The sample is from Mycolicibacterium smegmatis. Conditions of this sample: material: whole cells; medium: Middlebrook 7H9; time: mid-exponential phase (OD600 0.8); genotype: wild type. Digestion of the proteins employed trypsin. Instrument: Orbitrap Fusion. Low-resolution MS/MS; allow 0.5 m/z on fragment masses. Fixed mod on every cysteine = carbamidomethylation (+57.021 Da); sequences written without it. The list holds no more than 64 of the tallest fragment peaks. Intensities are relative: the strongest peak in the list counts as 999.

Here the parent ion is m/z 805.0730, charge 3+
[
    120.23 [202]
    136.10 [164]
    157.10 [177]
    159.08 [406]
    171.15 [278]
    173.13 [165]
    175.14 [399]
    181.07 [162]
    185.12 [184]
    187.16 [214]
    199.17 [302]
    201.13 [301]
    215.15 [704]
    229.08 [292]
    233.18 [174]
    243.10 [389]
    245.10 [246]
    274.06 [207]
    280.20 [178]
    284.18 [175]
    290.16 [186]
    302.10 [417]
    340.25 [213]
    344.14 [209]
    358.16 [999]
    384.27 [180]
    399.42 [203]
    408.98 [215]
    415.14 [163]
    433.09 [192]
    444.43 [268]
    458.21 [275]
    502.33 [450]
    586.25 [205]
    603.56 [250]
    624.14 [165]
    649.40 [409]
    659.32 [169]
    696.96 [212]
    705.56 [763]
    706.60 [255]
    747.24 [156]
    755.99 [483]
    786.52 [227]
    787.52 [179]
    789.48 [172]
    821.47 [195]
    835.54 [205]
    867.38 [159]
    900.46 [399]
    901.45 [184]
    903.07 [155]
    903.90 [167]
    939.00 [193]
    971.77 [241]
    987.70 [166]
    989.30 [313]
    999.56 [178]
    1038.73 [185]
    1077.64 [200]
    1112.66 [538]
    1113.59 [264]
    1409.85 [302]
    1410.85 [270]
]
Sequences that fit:
#1 LEDLDWMTPTVLVNHFPMVR (99%)
PTMs: none; Molecular formula: C110H169N27O30S2; Calculated monoisotopic mass: 2412.1970 Da; Mass error: +0.1 ppm
Fragment ions: 120.23 -> immonium F; 157.10 -> y1-H2O; 159.08 -> immonium W; 175.14 -> y1; 215.15 -> a2; 243.10 -> b2; 340.25 -> b3-H2O; 358.16 -> b3; 502.33 -> y4; 586.25 -> b5; 649.40 -> y5; 705.56 -> y12(2+); 755.99 -> y13(2+); 786.52 -> y6; 821.47 -> y14(2+); 900.46 -> y7; 901.45 -> y7+i; 999.56 -> y8; 1112.66 -> y9; 1113.59 -> y9+i; 1409.85 -> y12; 1410.85 -> y12+i